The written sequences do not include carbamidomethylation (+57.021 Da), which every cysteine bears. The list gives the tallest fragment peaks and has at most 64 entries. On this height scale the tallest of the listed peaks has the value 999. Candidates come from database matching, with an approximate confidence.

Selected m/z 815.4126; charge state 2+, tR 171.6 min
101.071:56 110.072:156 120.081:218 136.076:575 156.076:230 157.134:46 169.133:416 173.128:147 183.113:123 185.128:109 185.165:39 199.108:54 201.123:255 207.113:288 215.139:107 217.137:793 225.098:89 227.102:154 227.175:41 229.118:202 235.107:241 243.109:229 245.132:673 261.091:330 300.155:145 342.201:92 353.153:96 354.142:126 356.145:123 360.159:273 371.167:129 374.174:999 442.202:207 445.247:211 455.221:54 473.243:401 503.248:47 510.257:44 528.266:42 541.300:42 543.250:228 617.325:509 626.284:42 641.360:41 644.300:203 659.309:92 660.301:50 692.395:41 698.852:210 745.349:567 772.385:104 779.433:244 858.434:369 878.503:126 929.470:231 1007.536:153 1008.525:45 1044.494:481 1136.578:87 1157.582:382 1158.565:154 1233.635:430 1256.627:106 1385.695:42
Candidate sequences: {"IMEVIDAITTTAQSH": "99%"}
Modified residues: none
Chemical formula: C69H116N18O25S
Bonds covered: 13 of 14
Source protein: ATP-dependent 6-phosphofructokinase, liver type (PFKL, P17858)
Location: 185-199
Protein's organism: Homo sapiens
Neutral mass: 1628.811 Da
Stretches of unproven order: I1-M2
Fragment ions:
- Imm-Q, 101.07
- Imm-H, 110.07
- y1, 156.08
- internal AI-CO, 157.13
- internal AI, 185.13
- internal EV-CO, 201.12
- internal IT, 215.14
- a2, 217.14
- y2-H2O, 225.10
- internal EV, 229.12
- y2, 243.11
- b2, 245.13
- internal ME, 261.09
- internal IDA, 300.16
- internal EVI, 342.20
- y3-H2O, 353.15
- y3-NH3, 354.14
- internal MEV, 360.16
- y3, 371.17
- b3, 374.17
- y4, 442.20
- a4, 445.25
- b4, 473.24
- y5, 543.25
- y6-H2O, 626.28
- y6, 644.30
- y7, 745.35
- b7, 772.39
- y8, 858.43
- y9, 929.47
- y10, 1044.49
- y11, 1157.58
- y13, 1385.70

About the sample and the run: The sample derives from Homo sapiens. Experimental condition: material: formalin-fixed paraffin-embedded tumor tissue; clinical group: diffuse large B-cell lymphoma; mixed: patient tumor and super-SILAC cell line standard; extract: tryptic peptides, strong anion exchange fractionation. Spectra were acquired by HCD fragmentation.